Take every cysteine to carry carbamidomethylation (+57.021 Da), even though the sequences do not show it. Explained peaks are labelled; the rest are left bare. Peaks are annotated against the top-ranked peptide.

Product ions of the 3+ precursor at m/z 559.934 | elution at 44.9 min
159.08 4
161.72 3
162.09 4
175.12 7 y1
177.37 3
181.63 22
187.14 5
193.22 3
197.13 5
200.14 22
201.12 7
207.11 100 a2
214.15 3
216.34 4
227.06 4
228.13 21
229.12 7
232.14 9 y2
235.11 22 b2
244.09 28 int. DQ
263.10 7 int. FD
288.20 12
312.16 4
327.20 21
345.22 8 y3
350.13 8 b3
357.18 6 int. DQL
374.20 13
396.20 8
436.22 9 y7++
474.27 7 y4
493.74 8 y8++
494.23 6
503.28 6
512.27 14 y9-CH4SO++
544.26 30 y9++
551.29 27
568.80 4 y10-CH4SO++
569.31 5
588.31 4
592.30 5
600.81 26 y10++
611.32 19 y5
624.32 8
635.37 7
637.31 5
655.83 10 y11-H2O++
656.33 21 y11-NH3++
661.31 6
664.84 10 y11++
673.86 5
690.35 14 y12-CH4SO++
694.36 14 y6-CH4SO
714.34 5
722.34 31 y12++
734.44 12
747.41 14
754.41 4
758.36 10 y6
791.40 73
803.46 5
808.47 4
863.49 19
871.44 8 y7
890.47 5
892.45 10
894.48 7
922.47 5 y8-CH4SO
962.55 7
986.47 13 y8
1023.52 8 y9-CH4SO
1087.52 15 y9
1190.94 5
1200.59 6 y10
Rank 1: SFDQLTDIM[Oxidation]HEIGR - 0.99
PTMs: oxidation on M9; Formula: C71H112N20O25S; Matched intensity: 52%; Cleavages seen: 12 of 13; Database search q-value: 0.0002; Source protein: Long-chain-fatty-acid--CoA ligase 1 (FAA1, P30624); Position in protein: 101-114; Peptide ends: one end was not made by the enzyme

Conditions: The sample was obtained from Saccharomyces cerevisiae. Conditions of this sample: strain: BY4741; material: isolated vacuoles; genotype: wild type; time: stationary phase. Proteins were cut into peptides with trypsin. How were the spectra acquired? On Orbitrap Eclipse, using HCD.